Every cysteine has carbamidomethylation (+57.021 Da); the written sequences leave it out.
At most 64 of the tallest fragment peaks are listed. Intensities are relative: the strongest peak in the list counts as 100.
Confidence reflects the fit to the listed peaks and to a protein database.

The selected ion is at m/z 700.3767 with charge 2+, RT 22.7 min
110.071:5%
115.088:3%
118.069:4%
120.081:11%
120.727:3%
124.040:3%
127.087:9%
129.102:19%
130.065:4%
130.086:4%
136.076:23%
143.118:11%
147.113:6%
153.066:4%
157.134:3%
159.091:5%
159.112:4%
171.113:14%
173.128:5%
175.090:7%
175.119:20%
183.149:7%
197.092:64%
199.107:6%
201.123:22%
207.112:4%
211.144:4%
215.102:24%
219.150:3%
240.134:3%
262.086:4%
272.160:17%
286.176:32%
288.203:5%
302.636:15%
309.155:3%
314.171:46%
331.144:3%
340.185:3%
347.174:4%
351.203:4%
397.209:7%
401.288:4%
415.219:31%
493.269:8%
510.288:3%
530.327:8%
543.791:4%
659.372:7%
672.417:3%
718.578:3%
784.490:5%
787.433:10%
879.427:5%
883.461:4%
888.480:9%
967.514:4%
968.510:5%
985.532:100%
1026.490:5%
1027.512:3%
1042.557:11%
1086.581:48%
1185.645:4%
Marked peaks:
internal AV-CO	143.118
internal AV	171.113
internal VT-CO	173.128
y1+	175.119
b2-H2O+	197.092
internal TP	199.107
internal VT	201.123
b2+	215.102
internal AVT	272.160
a3+	286.176
y2+	288.203
b3+	314.171
b4-H2O+	397.209
y3+	401.288
b4+	415.219
y8++	493.269
y4+	530.327
y9++	543.791
y5+	659.372
y6+	787.433
y7+	888.480
y8-H2O+	967.514
y8-NH3+	968.510
y8+	985.532
y9+	1086.581
y10+	1185.645
Best match: (+42.01)-TAVTPTQEELLR
Match confidence: 0.99
Molecular formula: C60H102N16O22; Calculated monoisotopic mass: 1398.7355 Da; Matched intensity: 70%; Backbone bonds with an ion: 10 of 11; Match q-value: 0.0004; Observed mass: 1398.739 Da

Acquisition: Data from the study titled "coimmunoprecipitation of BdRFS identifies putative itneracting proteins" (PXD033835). Organism(s): Brachypodium distachyon. Co-IP eluates run briefly on 12.5% SDS-PAGE, excised as single band, reduced, alkylated, in-gel trypsin digested; nanoLC on C18 PepMap 25 cm, 30 min gradient; Q Exactive HF-X top-15 DDA with HCD. Experimental condition: material: leaf; health: healthy; extract: co-immunoprecipitation eluate, in-gel trypsin digest. The sample was digested using trypsin. How were the ions fragmented? By HCD.